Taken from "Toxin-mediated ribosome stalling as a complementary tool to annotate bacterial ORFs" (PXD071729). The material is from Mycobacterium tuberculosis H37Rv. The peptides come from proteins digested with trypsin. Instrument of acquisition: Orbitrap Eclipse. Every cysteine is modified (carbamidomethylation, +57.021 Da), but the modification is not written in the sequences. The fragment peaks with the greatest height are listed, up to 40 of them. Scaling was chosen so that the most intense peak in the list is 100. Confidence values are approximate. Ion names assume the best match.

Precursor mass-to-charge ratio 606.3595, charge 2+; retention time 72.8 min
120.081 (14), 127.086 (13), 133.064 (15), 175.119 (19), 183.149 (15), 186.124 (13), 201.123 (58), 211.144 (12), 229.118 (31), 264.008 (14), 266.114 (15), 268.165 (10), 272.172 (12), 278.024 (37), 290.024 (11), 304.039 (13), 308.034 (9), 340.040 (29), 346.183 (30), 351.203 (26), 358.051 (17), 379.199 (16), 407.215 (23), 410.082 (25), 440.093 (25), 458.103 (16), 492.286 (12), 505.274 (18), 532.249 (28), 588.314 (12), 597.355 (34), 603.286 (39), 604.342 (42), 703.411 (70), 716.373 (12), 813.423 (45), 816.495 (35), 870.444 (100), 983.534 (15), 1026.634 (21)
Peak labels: 175.119 y1, 266.114 b3-NH3, 268.165 GPL internal, 379.199 b4-NH3, 492.286 b5-NH3, 505.274 y5, 597.355 precursor-H2O^2, 604.342 y6, 703.411 y7, 816.495 y8, 1026.634 y10
Leading candidate: QGPLLVVTATGR (prob. 99%)
Mods: none; Chemical formula: C53H94N16O16; Calculated mass: 1210.7034 Da; Error: +0.9 ppm; Matched intensity: 29%; Measured neutral mass: 1210.704 Da
Likely interfering peptide: DLIGPLAADGNR (2+, m/z 606.32): 229.118 b2, 346.183 y3, 532.249 y5, 603.286 y6, 716.373 y7, 813.423 y8, 870.444 y9, 983.534 y10